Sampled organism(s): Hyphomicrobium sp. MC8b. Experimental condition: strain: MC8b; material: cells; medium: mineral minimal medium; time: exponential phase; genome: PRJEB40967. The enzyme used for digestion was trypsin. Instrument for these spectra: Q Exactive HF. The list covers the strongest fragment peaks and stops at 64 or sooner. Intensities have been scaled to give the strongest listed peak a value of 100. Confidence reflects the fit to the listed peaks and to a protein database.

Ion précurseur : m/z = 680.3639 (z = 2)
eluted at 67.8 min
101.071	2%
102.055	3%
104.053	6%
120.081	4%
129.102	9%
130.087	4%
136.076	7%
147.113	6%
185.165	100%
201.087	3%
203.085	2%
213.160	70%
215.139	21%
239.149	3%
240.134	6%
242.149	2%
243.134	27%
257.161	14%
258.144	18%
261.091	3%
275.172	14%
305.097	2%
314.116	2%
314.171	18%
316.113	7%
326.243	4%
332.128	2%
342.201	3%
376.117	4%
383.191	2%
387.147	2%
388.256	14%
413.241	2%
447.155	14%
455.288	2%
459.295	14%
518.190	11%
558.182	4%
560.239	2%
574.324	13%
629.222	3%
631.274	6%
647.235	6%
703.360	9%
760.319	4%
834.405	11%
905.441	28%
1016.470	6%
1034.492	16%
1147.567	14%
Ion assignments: 101.071 is imm. Q | 102.055 is imm. E | 104.053 is imm. M | 129.102 is y1-H2O | 130.087 is y1-NH3 | 147.113 is y1 | 185.165 is a2 | 201.087 is int(EA) | 203.085 is int(AM) | 213.160 is b2 | 215.139 is int(IE-CO) | 242.149 is int(IQ) | 243.134 is int(IE) | 257.161 is y2-H2O | 258.144 is y2-NH3 | 261.091 is int(ME) | 275.172 is y2 | 314.116 is int(EAM-H2O) | 314.171 is int(IEA) | 316.113 is int(EDA) | 326.243 is b3 | 332.128 is int(EAM) | 342.201 is int(VIE) | 376.117 is int(MED) | 388.256 is y3 | 413.241 is int(VIEA) | 447.155 is int(AMED) | 455.288 is b4 | 459.295 is y4 | 574.324 is y5 | 703.360 is y6 | 834.405 is y7 | 905.441 is y8 | 1016.470 is y9-H2O | 1034.492 is y9 | 1147.567 is y10
Possible peptides:
  IVIEAMEDAIQK 0.99
Molecular formula: C59H102N14O20S
Theoretical neutral mass: 1358.7116 Da
Precursor error: +1.2 ppm
Bonds covered: 10 of 11